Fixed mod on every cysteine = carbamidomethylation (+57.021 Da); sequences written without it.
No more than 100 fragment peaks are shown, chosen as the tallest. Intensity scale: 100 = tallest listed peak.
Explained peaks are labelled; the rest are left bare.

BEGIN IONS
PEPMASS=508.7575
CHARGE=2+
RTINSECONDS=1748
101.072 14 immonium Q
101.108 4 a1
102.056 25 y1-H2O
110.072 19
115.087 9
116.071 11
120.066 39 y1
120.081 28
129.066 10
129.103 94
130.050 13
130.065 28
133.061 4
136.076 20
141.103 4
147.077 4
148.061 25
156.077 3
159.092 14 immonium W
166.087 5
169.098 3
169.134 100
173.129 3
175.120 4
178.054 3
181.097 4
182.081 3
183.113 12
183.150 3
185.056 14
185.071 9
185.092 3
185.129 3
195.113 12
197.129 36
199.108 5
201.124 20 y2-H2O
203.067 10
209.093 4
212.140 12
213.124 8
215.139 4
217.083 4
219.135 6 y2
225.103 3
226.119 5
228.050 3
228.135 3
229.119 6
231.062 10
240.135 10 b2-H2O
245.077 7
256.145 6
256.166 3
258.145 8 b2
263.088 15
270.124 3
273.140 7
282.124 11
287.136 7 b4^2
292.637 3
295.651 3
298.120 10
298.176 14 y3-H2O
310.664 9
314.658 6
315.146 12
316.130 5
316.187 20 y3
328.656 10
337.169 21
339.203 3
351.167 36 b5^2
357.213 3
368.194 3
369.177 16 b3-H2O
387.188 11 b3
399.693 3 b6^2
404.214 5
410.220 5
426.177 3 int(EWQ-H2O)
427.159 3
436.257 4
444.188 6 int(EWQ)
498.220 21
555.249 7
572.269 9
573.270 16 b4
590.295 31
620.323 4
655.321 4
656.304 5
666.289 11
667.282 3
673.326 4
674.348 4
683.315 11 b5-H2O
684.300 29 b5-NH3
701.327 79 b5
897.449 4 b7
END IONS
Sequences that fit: {"KEEWQPVT": "very high, 99%"}
Mods: none | Elemental formula: C46H69N11O15 | Matched intensity: 32% | Cleavages seen: 6 of 7 | Stretches of unproven order: K1-E2

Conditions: In terms of species, the sample is from Macrostomum lignano. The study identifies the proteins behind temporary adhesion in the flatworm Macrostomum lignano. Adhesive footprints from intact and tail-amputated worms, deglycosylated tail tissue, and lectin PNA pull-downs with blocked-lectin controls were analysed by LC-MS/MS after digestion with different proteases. Sample conditions: strain: DV1; material: tail tissue; extract: deglycosylated. Protein cleavage by Lys-N. Measured on Q Exactive (HCD).